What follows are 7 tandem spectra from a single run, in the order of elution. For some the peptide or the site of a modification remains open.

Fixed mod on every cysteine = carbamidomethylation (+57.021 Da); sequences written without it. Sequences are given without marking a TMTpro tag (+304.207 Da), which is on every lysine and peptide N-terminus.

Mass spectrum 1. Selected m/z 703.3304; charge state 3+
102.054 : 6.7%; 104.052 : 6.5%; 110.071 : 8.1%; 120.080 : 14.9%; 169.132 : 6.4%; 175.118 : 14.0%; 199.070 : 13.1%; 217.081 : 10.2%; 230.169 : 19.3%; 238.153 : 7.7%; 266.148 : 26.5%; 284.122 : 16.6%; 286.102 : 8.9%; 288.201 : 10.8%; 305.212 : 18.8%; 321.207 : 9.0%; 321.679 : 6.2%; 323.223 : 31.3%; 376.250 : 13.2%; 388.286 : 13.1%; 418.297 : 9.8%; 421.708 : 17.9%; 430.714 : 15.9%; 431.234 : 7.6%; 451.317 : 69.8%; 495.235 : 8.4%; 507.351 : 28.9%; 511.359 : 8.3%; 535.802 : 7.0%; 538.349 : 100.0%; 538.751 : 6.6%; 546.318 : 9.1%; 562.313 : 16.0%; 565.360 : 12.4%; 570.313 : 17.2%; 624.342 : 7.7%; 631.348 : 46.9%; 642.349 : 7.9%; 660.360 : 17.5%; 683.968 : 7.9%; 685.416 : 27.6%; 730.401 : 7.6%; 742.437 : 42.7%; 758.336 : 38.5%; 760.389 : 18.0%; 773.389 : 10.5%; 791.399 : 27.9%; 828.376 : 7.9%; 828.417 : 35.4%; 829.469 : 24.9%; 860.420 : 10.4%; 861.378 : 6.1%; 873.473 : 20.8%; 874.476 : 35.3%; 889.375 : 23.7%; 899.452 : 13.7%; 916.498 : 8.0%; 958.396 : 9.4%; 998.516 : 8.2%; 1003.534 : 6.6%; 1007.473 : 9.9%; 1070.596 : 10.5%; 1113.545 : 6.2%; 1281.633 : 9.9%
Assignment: ATS(+79.97)GGMSESSSGFSK - 70%; alternatively AT(+79.97)SGGMSESSSGFSK - 25%
Same sequence; the site is what is uncertain.
Fragment matches, taking the likeliest candidate:
imm E 102.054
imm M 104.052
imm F 120.080
SE-H2O internal 199.070
SE internal 217.081
intact tag 305.212
b1 376.250
y1 451.317
y2 538.349
b3-H3PO4 546.318
b5-H3PO4 660.360
y3 685.416
y4 742.437
b5 758.336
b6-H3PO4 791.399
y5 829.469
a6 861.378
b6 889.375
y6 916.498
b7-H2O 958.396
y7 1003.534
b8-H3PO4 1007.473

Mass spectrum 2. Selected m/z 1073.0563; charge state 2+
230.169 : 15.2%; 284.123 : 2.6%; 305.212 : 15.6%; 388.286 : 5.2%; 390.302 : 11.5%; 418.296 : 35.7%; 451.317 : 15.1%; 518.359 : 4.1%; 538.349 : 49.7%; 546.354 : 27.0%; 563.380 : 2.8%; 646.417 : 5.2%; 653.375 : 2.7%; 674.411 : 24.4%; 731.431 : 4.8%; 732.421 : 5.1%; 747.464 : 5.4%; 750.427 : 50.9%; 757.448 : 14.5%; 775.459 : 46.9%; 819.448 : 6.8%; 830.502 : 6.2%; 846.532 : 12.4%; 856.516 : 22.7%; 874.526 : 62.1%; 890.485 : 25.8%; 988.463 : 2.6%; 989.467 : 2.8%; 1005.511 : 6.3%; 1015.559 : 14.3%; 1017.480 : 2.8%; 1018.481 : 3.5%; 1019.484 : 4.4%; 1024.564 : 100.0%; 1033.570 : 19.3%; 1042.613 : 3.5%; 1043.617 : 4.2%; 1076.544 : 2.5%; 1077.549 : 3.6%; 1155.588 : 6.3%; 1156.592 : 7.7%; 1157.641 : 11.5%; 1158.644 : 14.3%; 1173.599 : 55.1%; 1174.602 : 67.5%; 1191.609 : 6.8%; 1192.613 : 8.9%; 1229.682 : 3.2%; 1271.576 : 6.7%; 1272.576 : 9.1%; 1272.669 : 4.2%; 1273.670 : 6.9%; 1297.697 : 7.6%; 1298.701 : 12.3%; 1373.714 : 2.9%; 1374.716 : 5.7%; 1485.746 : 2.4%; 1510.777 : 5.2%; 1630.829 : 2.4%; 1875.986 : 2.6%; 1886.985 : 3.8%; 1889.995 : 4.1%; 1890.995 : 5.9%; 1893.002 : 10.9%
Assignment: LQQTVPADAS(+79.97)PDSK - 98%
Mods: phosphorylation on S10 | Calculated mass: 2144.1012 Da
Fragment matches:
PAD internal 284.123
intact tag 305.212
a1 390.302
b1 418.296
y1 451.317
a2 518.359
y2 538.349
b2 546.354
a3 646.417
y3 653.375
b3 674.411
y4-H2O 732.421
a4 747.464
y4 750.427
b4-H2O 757.448
b4 775.459
y5-H3PO4 819.448
a5 846.532
b5-H2O 856.516
b5 874.526
y6-H3PO4 890.485
y6 988.463
y6 isotope 989.467
y7-H3PO4 1005.511
b7 1042.613
b7 isotope 1043.617
y8-H3PO4 1076.544
b8 1157.641
b8 isotope 1158.644
y9-H3PO4 1173.599
y9-H3PO4 isotope 1174.602
y9 1271.576
y9 isotope 1272.576
y10-H3PO4 1272.669
b10-H3PO4 1297.697
y11-H3PO4 1373.714

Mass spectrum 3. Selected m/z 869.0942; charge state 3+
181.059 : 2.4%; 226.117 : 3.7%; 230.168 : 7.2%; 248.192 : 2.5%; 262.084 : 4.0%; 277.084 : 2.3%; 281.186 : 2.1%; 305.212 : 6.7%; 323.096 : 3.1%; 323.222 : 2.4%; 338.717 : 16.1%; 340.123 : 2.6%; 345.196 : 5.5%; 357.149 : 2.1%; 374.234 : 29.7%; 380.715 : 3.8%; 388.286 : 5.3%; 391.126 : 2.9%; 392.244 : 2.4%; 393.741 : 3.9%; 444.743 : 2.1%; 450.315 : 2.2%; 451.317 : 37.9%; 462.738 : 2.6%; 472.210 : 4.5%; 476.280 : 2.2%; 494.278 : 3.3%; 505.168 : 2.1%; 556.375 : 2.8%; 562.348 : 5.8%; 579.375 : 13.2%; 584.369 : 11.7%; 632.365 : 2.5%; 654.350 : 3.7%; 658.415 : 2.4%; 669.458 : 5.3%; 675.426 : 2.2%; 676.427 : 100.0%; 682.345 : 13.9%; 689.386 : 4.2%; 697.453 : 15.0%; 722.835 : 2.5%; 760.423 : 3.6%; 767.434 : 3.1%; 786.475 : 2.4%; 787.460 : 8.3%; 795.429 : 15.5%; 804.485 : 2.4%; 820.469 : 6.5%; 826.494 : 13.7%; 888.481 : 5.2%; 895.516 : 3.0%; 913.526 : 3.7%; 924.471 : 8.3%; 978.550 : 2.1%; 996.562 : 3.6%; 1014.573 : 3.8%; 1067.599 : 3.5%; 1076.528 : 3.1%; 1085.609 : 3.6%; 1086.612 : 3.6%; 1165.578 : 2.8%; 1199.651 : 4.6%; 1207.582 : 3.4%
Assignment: S(+79.97)PLIESTANM(+15.99)ENNQPQK - 99%
Mods: phosphorylation on S1 and oxidation on M10 | Calculated mass: 2604.2752 Da
Fragment matches:
QP internal 226.117
NM(+15.99) internal 262.084
M(+15.99)E internal 277.084
intact tag 305.212
y3++ 338.717
NNQ internal 357.149
NM(+15.99)E internal 391.126
y1 451.317
b1 472.210
NM(+15.99)EN internal 505.168
y2-NH3 562.348
y2 579.375
b3-H3PO4 584.369
a3 654.350
y3-H2O 658.415
y3 676.427
b3 682.345
b4-H3PO4 697.453
a4 767.434
y4-H2O 786.475
y4-NH3 787.460
b4 795.429
y4 804.485
b5-H3PO4 826.494
b6-H3PO4 913.526
b5 924.471
b7-H3PO4 1014.573
b8-H3PO4 1085.609
b8-H3PO4 isotope 1086.612
b8-H2O 1165.578
b9-H3PO4 1199.651

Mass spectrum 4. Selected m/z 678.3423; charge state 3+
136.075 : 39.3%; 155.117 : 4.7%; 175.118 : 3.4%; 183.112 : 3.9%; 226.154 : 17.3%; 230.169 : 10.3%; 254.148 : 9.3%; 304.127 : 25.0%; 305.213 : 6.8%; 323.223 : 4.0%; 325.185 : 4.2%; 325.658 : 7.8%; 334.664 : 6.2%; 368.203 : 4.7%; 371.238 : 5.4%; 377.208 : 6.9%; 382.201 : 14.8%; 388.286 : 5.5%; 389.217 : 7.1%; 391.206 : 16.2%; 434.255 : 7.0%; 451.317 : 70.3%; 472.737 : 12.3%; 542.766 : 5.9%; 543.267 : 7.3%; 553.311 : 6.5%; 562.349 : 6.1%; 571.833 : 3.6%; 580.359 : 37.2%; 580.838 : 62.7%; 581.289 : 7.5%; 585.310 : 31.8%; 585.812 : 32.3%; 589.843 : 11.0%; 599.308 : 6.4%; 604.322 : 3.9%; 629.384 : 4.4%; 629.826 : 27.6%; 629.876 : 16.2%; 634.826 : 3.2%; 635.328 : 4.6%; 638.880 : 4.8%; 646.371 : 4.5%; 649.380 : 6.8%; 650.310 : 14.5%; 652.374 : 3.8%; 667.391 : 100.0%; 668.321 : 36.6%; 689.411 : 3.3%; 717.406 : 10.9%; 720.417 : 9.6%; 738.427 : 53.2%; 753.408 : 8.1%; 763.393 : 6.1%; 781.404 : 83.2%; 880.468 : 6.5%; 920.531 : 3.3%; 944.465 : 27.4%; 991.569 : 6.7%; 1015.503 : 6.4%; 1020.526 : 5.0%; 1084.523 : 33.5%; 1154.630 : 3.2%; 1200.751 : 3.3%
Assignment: EM(+15.99)SLYAS(+79.97)LASEK - 99%
Mods: oxidation on M2 and phosphorylation on S7 | Calculated mass: 2032.0085 Da
Fragment matches:
imm Y 136.075
intact tag 305.213
b1 434.255
y1 451.317
y2-H2O 562.349
y2 580.359
b2 581.289
b3-CH4SO 604.322
y3-H2O 649.380
b3-H2O 650.310
y3 667.391
b3 668.321
b4-CH4SO 717.406
y4-H2O 720.417
y4 738.427
a4 753.408
b4-H2O 763.393
b4 781.404
b5-CH4SO 880.468
y6-H3PO4 920.531
b5 944.465
y7-H3PO4 991.569
b6 1015.503
b7-H3PO4 1084.523
y8-H3PO4 1154.630

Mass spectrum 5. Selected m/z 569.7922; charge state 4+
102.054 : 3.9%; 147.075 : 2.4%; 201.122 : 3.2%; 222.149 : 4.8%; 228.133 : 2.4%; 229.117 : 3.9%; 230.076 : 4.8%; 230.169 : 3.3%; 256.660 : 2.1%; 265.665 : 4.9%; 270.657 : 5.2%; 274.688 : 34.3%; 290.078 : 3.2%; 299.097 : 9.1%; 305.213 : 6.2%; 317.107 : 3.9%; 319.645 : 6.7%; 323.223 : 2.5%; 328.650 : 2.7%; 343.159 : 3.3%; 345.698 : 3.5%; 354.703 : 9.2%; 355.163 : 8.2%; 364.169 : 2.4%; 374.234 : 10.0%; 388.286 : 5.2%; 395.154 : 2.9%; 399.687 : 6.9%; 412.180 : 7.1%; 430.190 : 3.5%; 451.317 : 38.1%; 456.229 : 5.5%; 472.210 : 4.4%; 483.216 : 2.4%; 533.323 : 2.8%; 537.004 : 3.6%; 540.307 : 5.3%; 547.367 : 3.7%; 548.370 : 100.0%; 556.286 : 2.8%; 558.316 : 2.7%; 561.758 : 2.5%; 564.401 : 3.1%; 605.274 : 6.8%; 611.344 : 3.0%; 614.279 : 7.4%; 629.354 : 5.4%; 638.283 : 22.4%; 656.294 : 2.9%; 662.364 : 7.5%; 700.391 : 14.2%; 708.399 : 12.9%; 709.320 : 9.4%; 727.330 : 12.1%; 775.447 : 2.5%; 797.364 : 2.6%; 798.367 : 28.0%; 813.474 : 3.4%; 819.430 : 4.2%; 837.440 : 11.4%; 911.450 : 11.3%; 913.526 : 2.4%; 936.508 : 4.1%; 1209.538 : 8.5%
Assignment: S(+79.97)PSAALNDSLVECPK - 99%
Mods: phosphorylation on S1 | Calculated mass: 2275.1416 Da
Fragment matches:
imm E 102.054
SL internal 201.122
LN internal 228.133
VE internal 229.117
ND internal 230.076
y2++ 274.688
EC internal 290.078
NDS-H2O internal 299.097
intact tag 305.213
NDS internal 317.107
LND internal 343.159
y3++ 354.703
LNDS internal 430.190
y1 451.317
b1 472.210
y2 548.370
b3-H3PO4 558.316
b4-H3PO4 629.354
b3-H2O 638.283
b3 656.294
b5-H3PO4 700.391
y3 708.399
b4-H2O 709.320
b4 727.330
b5 798.367
b6-H3PO4 813.474
y4-H2O 819.430
y4 837.440
b6 911.450
y5 936.508
b9-H2O 1209.538

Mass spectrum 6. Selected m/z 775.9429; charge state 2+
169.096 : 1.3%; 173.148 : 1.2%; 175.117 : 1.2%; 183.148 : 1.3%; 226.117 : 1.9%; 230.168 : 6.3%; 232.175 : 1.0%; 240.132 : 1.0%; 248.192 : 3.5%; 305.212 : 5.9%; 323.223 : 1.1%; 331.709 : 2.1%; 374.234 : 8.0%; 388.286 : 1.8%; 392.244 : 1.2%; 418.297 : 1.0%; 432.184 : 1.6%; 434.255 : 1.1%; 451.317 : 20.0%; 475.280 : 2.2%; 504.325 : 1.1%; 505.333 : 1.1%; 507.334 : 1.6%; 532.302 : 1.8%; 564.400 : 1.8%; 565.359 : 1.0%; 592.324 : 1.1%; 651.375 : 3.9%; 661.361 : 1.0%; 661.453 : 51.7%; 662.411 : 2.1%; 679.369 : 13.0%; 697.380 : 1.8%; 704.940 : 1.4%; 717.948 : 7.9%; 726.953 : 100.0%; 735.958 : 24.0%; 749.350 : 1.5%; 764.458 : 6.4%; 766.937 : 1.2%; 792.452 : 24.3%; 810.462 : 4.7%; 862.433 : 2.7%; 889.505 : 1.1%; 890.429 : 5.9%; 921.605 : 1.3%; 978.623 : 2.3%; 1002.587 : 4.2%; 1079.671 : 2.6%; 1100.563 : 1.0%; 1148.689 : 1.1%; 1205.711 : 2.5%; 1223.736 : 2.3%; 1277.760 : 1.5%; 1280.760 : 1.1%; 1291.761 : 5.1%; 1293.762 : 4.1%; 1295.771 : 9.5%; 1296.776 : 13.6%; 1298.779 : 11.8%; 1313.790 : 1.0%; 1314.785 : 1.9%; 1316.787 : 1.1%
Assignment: S(+79.97)TGFIPIK - 85%; alternatively ST(+79.97)GFIPIK - 10%
Same sequence; the site is what is uncertain.
Mods: phosphorylation on S1 | Calculated mass: 1549.8766 Da
Fragment matches, taking the likeliest candidate:
intact tag 305.212
y1 451.317
b2-H3PO4 475.280
b3-H3PO4 532.302
y2 564.400
y3 661.453
b4-H3PO4 679.369
precursor-H3PO4++ 726.953
precursor-H2O++ 766.937
b5-H3PO4 792.452
a5 862.433
b6-H3PO4 889.505
b5 890.429
y5 921.605
y6 978.623
b7-H3PO4 1002.587
y7 1079.671
b7 1100.563

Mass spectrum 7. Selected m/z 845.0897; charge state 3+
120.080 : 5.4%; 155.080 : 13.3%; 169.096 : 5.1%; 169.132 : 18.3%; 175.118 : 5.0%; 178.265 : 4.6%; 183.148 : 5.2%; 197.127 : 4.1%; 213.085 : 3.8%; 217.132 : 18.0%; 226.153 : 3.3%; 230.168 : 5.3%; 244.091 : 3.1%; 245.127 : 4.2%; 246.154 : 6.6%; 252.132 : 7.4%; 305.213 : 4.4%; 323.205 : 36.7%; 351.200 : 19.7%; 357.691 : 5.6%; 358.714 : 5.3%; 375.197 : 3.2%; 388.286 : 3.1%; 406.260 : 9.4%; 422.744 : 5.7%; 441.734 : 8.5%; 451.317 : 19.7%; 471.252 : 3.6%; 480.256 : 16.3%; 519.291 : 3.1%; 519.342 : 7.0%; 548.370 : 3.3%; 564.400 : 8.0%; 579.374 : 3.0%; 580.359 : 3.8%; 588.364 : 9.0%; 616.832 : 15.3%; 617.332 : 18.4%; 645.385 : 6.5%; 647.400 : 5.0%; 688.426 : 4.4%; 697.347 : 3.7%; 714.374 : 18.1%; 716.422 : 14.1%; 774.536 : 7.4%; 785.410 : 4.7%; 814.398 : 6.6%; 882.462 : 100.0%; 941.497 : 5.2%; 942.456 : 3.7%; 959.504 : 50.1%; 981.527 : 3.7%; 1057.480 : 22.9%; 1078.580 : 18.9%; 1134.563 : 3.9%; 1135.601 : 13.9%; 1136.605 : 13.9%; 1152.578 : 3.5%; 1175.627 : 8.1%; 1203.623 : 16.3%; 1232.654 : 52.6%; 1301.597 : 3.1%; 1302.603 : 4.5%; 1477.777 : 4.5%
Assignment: TLS(+79.97)GAQDPFPGPVPAPLEEAR - 98%
Mods: phosphorylation on S3 | Calculated mass: 2532.2586 Da
Fragment matches:
imm F 120.080
PG internal 155.080
PA internal 169.096
PV-CO internal 169.132
y1 175.118
PV internal 197.127
DP internal 213.085
PF-CO internal 217.132
QD internal 244.091
PF internal 245.127
y2 246.154
PGP internal 252.132
intact tag 305.213
PGPV internal 351.200
y6++ 357.691
y3 375.197
b1 406.260
y8++ 441.734
PGPVPA internal 519.291
b2 519.342
b3-H3PO4 588.364
y12++ 616.832
y12++ isotope 617.332
b4-H3PO4 645.385
y6-NH3 697.347
y6 714.374
b5-H3PO4 716.422
y7 785.410
b5 814.398
y8 882.462
b6 942.456
b7-H3PO4 959.504
y9 981.527
b7 1057.480
y10 1078.580
y11 1135.601
y11 isotope 1136.605
b9-H3PO4 1203.623
y12 1232.654
b9 1301.597
b9 isotope 1302.603

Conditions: TMT-labelled peptides enriched for phosphopeptides (pS/pT/pY), fractionated, analysed by LC-MS with a 180 min gradient. Digestion protease: trypsin. Fragmentation by HCD.